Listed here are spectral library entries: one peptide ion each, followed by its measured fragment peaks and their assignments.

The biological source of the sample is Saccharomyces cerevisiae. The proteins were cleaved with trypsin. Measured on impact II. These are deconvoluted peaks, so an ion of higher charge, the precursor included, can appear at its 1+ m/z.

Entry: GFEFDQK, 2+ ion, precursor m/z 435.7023
230.061/90|231.114/249|235.109/48 int(FD-CO)|240.136/161|244.095/69 int(DQ)|249.125/231 int(FE-CO)|257.162/345 y2-H2O|258.146/749 y2-NH3|
263.101/88 int(FD)|268.135/55|275.080/52|275.172/379 y2|277.120/138 int(FE)|286.150/123|303.177/151|311.167/83|
328.169/44|334.141/48 b3|337.152/124|346.140/43|355.160/148|372.183/59|390.199/464 y3|391.162/102 int(FDQ)|
392.151/148|409.174/115|450.246/168|459.260/66|520.233/59|537.267/536 y4|597.316/181|631.272/73|
648.299/283 y5-H2O|666.309/999 y5|677.311/77|694.327/52|711.357/109|722.330/48|776.438/44|813.386/54 y6
Chance of being right: 0.99